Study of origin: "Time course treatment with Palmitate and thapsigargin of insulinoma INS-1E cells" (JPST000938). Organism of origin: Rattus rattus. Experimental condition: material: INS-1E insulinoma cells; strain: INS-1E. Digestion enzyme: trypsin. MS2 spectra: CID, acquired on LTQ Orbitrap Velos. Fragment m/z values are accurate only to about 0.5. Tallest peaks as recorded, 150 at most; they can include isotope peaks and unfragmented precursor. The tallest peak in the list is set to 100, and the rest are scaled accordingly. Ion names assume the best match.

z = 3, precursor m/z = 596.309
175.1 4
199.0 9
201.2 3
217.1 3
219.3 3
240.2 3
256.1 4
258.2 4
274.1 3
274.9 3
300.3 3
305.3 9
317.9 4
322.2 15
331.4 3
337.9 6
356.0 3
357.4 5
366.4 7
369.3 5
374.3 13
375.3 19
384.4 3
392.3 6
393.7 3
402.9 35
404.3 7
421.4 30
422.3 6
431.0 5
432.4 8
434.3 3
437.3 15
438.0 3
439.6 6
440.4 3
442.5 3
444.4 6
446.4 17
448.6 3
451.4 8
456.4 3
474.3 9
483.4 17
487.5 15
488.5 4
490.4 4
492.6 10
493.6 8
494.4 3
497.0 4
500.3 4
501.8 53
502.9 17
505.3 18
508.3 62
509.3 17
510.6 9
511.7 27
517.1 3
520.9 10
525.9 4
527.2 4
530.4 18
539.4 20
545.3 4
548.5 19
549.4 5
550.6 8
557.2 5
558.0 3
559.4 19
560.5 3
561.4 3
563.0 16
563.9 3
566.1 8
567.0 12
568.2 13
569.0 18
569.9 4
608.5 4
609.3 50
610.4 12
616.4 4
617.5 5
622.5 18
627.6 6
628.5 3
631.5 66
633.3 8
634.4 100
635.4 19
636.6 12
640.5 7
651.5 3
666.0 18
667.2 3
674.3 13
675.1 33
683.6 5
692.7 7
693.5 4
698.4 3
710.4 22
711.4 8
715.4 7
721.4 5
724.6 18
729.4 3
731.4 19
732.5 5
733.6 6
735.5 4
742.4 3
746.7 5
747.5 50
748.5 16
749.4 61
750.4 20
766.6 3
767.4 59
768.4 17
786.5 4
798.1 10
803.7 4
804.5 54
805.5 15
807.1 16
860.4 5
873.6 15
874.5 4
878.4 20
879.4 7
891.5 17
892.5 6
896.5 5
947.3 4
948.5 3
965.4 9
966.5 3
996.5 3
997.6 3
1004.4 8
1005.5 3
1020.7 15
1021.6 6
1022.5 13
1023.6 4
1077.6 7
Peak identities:
m/z 175.1: y1+
m/z 322.2: y2+
m/z 421.4: y3+
m/z 508.3: y4+
m/z 609.3: y5+
m/z 305.3: y5++
m/z 710.4: y6+
m/z 767.4: y7+
m/z 896.5: y8+
m/z 492.6: y9++
m/z 520.9: y10++
m/z 392.3: b1+
m/z 505.3: b2+
m/z 634.4: b3+
m/z 747.5: b4+
m/z 804.5: b5+
m/z 402.9: b5++
m/z 891.5: b6+
m/z 1020.7: b7+
m/z 1077.6: b8+
m/z 539.4: b8++
m/z 807.1: b13++
m/z 878.4: y8-H2O+
m/z 616.4: b3-H2O+
m/z 786.5: b5-H2O+
m/z 873.6: b6-H2O+
m/z 501.8: b7-H2O++
m/z 530.4: b8-H2O++
m/z 631.5: b10-H2O++
m/z 675.1: b11-H2O++
m/z 724.6: b12-H2O++
m/z 798.1: b13-H2O++
m/z 422.3: y3+ 13C
m/z 509.3: y4+ 13C
m/z 610.4: y5+ 13C
m/z 635.4: b3+ 13C
m/z 711.4: y6+ 13C
m/z 748.5: b4+ 13C
m/z 768.4: y7+ 13C
m/z 805.5: b5+ 13C
m/z 874.5: b6-H2O+ 13C
m/z 892.5: b6+ 13C
m/z 1021.6: b7+ 13C
Sequences that fit:
* (itraq8)-SLELGSEGTTSVM(ox)R - secure, 99%
Explained intensity: 55% | Backbone bonds with an ion: 13 of 13 | Protein: 5-azacytidine induced gene 1 (Predicted), isoform CRA_a (Cep131, A6HLA8) | Location: 548-561 | Measured neutral mass: 1785.905 Da